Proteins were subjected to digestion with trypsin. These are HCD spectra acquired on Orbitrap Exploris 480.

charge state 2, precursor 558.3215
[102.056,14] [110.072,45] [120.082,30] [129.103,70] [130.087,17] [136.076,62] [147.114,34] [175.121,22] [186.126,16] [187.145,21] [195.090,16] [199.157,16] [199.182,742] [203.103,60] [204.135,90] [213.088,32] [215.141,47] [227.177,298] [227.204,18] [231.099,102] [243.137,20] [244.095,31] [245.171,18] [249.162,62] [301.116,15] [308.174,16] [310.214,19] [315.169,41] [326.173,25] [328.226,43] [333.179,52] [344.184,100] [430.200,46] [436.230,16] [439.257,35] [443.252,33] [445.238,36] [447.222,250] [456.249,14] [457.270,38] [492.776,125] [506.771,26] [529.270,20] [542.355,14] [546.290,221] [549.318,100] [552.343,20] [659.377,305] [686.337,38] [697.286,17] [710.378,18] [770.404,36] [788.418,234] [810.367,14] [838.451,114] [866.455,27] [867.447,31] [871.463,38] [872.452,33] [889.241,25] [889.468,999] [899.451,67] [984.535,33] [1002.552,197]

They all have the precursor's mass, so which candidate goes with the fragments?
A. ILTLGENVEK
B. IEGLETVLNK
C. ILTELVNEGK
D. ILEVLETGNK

C fits best.

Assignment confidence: 99%
Interpreted peaks: 147.114 -> y1, 204.135 -> y2, 333.179 -> y3, 447.222 -> y4, 546.290 -> y5, 659.377 -> y6, 788.418 -> y7, 889.468 -> y8, 445.238 -> y8++, 1002.552 -> y9, 227.177 -> b2, 328.226 -> b3, 457.270 -> b4, 129.103 -> y1-H2O, 130.087 -> y1-NH3, 186.126 -> y2-H2O, 315.169 -> y3-H2O, 430.200 -> y4-NH3, 529.270 -> y5-NH3, 770.404 -> y7-H2O, 871.463 -> y8-H2O, 436.230 -> y8-H2O++, 984.535 -> y9-H2O, 492.776 -> y9-H2O++, 310.214 -> b3-H2O, 439.257 -> b4-H2O, 552.343 -> b5-H2O, 199.182 -> a2, 549.318 -> parent-H2O++, 187.145 -> LT-CO internal, 203.103 -> TE-CO internal, 213.088 -> TE-H2O internal, 215.141 -> LT internal, 231.099 -> TE internal, 243.137 -> EL internal, 244.095 -> NE internal, 301.116 -> NEG internal, 326.173 -> LTE-H2O internal, 344.184 -> LTE internal, 443.252 -> TELV internal, 456.249 -> ELVN internal, 102.056 -> immonium E